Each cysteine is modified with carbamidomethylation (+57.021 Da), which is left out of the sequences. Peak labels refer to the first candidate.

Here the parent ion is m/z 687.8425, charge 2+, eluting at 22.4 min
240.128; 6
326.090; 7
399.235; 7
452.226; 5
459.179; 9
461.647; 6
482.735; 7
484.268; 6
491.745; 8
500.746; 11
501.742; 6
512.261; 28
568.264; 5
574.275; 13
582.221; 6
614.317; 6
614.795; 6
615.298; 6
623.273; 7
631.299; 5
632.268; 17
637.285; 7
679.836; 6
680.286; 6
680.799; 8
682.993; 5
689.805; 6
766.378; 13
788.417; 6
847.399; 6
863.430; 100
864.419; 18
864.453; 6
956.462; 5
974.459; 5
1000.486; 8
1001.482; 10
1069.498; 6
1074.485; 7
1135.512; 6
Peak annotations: 766.378 (y6); 863.430 (y7 +P); 1000.486 (y8 +H); 500.746 (y8++); 574.275 (y9++ +F); 631.299 (y10++ +N); 512.261 (b4); 491.745 (y8-H2O++); 1069.498 (b9-NH3); 1001.482 (y8 13C)
Proposed peptides:
* LNFHPSYNINR 99%
Molecular formula: C62H91N19O17
Calculated monoisotopic mass: 1373.6840 Da
Explained intensity: 49%
Bonds covered: 5 of 10
Order taken from the database: S6-R11

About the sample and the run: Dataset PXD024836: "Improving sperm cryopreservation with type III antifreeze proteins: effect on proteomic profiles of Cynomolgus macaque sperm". Recorded for this sample: organism: Macaca fascicularis; material: sperm. Digestion protease: trypsin. Mass spectrometer used: timsTOF Pro.